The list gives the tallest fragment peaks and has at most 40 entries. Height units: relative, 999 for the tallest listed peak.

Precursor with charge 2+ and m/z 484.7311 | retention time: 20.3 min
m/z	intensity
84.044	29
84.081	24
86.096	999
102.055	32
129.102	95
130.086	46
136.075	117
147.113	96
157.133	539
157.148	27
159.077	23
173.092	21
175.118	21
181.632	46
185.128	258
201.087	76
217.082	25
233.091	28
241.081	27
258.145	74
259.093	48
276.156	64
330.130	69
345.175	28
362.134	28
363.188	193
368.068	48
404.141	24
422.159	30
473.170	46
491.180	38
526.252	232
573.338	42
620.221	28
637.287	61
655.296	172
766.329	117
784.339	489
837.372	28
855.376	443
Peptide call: LAEEYSEK
ID confidence: 0.99
Molecular formula: C42H65N9O17
Share of listed intensity explained: 92%
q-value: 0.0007
Precursor neutral mass: 967.448 Da
Fragment matches: 86.096: imm L/I | 157.133: a2 | 784.339: y6 | 855.376: y7 | 185.128: b2 | 526.252: y4 | 363.188: y3 | 655.296: y5 | 766.329: y6-H2O | 136.075: imm Y | 147.113: y1 | 129.102: y1-H2O | 201.087: internal AE | 258.145: y2-H2O | 330.130: internal AEE | 276.156: y2 | 637.287: y5-H2O | 259.093: internal EE | 130.086: y1-NH3 | 102.055: imm E | 422.159: internal EEY | 84.044: imm E-H2O | 837.372: y7-H2O | 345.175: y3-H2O | 241.081: internal EE-H2O | 217.082: internal SE | 84.081: imm K-NH3 | 173.092: internal AE-CO

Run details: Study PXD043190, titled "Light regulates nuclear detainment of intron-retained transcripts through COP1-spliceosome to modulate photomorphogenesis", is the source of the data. Sample from Arabidopsis thaliana. The sample: genotype: DCS2 overexpression (YFP tag); treatment: immunoprecipitation bait DCS2 (YFP tag). For digestion, trypsin was used. Which instrument and fragmentation? Orbitrap Fusion and HCD.